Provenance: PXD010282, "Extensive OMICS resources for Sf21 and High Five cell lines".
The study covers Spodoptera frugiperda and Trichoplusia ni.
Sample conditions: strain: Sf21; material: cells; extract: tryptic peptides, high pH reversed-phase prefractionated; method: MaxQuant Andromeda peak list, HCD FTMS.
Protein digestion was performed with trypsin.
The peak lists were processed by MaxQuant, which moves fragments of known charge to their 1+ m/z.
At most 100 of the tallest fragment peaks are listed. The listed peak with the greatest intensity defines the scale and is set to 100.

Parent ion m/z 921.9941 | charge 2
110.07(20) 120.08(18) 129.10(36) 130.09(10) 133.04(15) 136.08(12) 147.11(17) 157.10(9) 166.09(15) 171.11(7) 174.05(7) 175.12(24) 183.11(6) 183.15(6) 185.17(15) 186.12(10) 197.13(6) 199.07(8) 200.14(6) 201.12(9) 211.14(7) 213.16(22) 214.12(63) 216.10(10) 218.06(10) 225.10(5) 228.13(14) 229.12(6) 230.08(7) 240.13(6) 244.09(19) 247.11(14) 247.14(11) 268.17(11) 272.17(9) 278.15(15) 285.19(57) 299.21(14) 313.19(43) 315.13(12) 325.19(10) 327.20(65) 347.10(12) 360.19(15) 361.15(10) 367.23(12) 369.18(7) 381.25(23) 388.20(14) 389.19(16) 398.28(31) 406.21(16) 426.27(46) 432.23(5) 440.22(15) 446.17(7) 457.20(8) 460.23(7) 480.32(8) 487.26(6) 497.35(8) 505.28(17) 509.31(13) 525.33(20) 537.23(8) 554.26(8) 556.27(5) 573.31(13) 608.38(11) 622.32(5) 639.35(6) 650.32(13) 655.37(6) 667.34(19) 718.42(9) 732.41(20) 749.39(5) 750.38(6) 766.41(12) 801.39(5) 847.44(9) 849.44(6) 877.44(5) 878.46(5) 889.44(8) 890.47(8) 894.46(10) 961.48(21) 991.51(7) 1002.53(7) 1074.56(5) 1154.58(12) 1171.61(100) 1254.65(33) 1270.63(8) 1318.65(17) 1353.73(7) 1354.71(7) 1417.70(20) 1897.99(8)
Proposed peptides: {"VGGVLVM[Oxidation]PLNDNLVQMK": 0.99}
PTMs: oxidation on M7; Chemical formula: C80H139N21O24S2; Calculated mass: 1841.9743 Da; Mass error: -0.4 ppm; Bond coverage: 14 of 16; Observed mass: 1841.974 Da
Fragment assignments:
* 129.10 = a2
* 130.09 = y1-NH3
* 147.11 = y1
* 157.10 = b2
* 186.12 = a3
* 214.12 = b3
* 278.15 = y2
* 285.19 = a4
* 313.19 = b4
* 325.19 = int(PLN)
* 327.20 = int(NLV)
* 360.19 = int(LVM[Oxidation])
* 388.20 = y3-H2O
* 389.19 = y3-NH3
* 398.28 = a5
* 406.21 = y3
* 426.27 = b5
* 440.22 = int(PLND)
* 457.20 = int(LNDN)
* 505.28 = y4
* 554.26 = int(PLNDN)
* 608.38 = b7-CH4SO
* 667.34 = int(PLNDNL)
* 732.41 = y6
* 847.44 = y7
* 961.48 = y8
* 1074.56 = y9
* 1154.58 = y10-NH3
* 1171.61 = y10
* 1254.65 = y11-CH4SO
* 1318.65 = y11